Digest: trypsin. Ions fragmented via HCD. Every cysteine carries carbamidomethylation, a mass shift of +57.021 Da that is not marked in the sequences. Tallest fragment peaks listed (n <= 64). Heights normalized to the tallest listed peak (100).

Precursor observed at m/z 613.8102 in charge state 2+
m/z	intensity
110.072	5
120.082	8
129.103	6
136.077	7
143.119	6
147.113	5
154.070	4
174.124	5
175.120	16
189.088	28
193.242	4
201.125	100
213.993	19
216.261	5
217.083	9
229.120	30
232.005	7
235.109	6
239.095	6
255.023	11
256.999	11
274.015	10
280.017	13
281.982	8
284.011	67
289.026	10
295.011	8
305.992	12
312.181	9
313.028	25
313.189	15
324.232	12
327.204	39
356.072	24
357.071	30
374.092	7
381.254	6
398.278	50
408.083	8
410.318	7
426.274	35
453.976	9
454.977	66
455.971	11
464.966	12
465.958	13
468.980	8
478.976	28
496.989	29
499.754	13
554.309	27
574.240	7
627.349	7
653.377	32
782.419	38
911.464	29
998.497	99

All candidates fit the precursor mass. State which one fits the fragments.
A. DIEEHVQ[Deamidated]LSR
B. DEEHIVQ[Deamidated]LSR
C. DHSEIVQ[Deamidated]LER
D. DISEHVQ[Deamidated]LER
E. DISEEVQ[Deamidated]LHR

E: DISEEVQ[Deamidated]LHR. In terms of matched b and y ions, the counts are 4 for A, 1 for B, 1 for C, 6 for D and 10 for E.

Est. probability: 99%
Matched peaks:
175.120  y_1
312.181  y_2
554.309  y_4
653.377  y_5
782.419  y_6
911.464  y_7
998.497  y_8
499.754  y_8++
229.120  b_2
574.240  b_5
201.125  a_2
110.072  Imm-H